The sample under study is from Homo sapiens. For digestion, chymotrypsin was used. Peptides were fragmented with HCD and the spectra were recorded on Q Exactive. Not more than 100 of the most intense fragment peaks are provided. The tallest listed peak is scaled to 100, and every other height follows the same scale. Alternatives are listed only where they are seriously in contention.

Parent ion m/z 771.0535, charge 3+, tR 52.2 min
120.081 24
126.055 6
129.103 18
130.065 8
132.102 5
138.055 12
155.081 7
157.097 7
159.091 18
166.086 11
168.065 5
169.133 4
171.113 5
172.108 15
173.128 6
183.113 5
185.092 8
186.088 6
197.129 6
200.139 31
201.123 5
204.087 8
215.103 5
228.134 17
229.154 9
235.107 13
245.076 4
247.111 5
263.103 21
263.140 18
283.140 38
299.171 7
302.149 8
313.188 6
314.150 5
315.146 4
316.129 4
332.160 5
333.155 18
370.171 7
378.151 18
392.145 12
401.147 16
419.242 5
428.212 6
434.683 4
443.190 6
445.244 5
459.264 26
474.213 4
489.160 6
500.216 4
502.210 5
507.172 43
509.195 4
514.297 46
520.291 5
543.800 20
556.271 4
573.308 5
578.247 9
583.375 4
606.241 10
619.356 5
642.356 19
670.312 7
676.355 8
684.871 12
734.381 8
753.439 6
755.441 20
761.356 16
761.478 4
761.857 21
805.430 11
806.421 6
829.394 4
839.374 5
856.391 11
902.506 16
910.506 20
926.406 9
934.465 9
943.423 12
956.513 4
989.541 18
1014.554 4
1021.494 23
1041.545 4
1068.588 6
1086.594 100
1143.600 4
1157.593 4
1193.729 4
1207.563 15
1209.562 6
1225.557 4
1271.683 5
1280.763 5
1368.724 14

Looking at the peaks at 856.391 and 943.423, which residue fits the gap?
Observed 87.032, residue mass 87.032, matched to serine (S).

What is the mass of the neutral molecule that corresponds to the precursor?
2310.139 Da, from (m/z − 1.00728) × 3.

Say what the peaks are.
y1 +L = 132.102, y4 +PRE = 514.297, y5 +Q = 642.356, y6 +L = 755.441, y7 +F = 902.506, y8 +S = 989.541, y9 +P = 1086.594, y9++ = 543.800, y11 +GQ = 1271.683, y12 +P = 1368.724, y12++ = 684.871, b2 +NI = 228.134, b3 +A = 299.171, b4 +E = 428.212, b5 +Q = 556.271, b6 +N = 670.312, b7 +W = 856.391, b8 +S = 943.423, b11 +PGQ = 1225.557, y9-H2O = 1068.588, y12-NH3++ = 676.355, b7-NH3 = 839.374, b8-NH3 = 926.406, a2 = 200.139, PG internal = 155.081, SP-CO internal = 157.097, SP internal = 185.092, GQ internal = 186.088, SF internal = 235.107, PGQ internal = 283.140, PSF-H2O internal = 314.150, PSF internal = 332.160, SPGQ internal = 370.171, AEQN internal = 443.190, PSFL internal = 445.244, immonium F = 120.081, immonium W = 159.091

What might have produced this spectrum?
* NIAEQNWSPGQPSFLQPREL: 99%

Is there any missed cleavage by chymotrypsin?
3; cleavage was missed after W7, F14 and L15.